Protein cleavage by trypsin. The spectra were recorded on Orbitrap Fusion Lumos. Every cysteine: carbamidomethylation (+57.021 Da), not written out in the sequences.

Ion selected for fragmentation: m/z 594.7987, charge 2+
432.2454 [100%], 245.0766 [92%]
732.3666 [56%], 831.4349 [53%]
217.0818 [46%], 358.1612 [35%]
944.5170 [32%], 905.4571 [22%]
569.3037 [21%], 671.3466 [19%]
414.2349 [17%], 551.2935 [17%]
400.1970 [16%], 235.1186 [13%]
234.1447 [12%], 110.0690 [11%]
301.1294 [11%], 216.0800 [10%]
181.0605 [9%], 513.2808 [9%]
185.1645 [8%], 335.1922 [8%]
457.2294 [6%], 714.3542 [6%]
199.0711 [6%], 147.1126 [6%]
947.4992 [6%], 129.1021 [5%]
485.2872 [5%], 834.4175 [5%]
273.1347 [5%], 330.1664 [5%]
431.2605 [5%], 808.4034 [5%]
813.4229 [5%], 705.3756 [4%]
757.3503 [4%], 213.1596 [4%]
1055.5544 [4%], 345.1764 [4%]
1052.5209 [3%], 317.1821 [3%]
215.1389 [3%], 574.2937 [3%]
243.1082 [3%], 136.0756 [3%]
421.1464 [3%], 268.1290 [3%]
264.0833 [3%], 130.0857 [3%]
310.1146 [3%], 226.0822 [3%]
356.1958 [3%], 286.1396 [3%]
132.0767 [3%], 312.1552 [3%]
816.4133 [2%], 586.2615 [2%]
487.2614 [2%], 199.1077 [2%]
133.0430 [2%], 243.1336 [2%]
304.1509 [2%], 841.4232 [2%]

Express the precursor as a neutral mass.
1187.583 Da, the result of (m/z minus 1.00728) times 2.

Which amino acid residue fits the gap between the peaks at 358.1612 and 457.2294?
A residue mass of 99.0684, that of valine (V), matches the observed gap of 99.0682.

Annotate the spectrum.
y1 +K at 147.1126, y2 +S at 234.1447, y3 +T at 335.1922, y4 +P at 432.2454, y5 +H at 569.3037, y6 +Y at 732.3666, y7 +V at 831.4349, y8 +L at 944.5170, b2 +DE at 245.0766, b3 +L at 358.1612, b4 +V at 457.2294, b6 +YH at 757.3503, y1-H2O at 129.1021, y1-NH3 at 130.0857, y3-H2O at 317.1821, y4-H2O at 414.2349, y5-H2O at 551.2935, y6-H2O at 714.3542, y7-H2O at 813.4229, y9-H2O at 1055.5544, a2 at 217.0818, a3 at 330.1664, internal LV-CO at 185.1645, internal PT at 199.1077, internal LV at 213.1596, internal EL-CO at 215.1389, internal HP at 235.1186, internal EL at 243.1336, internal PTS-H2O at 268.1290, internal YH-CO at 273.1347, internal PTS at 286.1396, internal YH at 301.1294, internal VYH at 400.1970, internal LVYH at 513.2808, H immonium at 110.0690, Y immonium at 136.0756

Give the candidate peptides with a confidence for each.
* DELVYHPTSK, probability 99%

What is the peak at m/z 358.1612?
That's b3 at m/z 358.1612, in other words the first 3 residues (DEL), charge 1+.

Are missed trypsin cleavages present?
Zero missed sites.